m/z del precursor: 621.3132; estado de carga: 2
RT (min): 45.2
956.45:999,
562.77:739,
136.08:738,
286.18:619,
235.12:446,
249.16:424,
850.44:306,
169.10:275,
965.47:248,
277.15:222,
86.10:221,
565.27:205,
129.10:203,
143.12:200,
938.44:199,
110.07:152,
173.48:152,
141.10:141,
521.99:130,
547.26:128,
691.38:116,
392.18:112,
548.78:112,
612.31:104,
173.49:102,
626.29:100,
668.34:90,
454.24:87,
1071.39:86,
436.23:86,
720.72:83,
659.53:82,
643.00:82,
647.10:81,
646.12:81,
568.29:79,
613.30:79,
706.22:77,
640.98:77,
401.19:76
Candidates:
- YLDPHTTQPAV (99%)
Precursor error: +2.5 ppm; Explained intensity: 73%; Backbone bonds with an ion: 5 of 10; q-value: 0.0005; From protein: Cysteine protease ATG4B (ATG4B, Q9Y4P1); Residues: 276-286; Residues whose order the peaks leave open: Y1-L2, P4-H5, T6-Q8, P9-A10
Matched peaks: 286.18 y3 +PAV | 850.44 y8 | 965.47 y9 +D | 277.15 b2 +YL | 392.18 b3 +D | 626.29 b5 +PH | 956.45 b8 +TTQ | 562.77 b10²⁺ +PA | 938.44 b8-H2O | 249.16 a2 | 612.31 prec-H2O²⁺ | 141.10 int PA-CO | 169.10 int PA | 235.12 int PH | 565.27 int PHTTQ | 86.10 Imm-L/I | 110.07 Imm-H | 136.08 Imm-Y

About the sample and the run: The analysed material came from Homo sapiens. Sample details: run type: fraction series; strain: SK-N-MC expressing HLA-A*02:01; material: cells; health: Ewing sarcoma; treatment: interferon gamma; dose: 100 IU/mL; time: 24 h; extract: HLA class I peptides (bb7.2 immunoprecipitation); fraction: 3. Digestion protocol: none (no protease). Data were collected with HCD fragmentation on Orbitrap Fusion.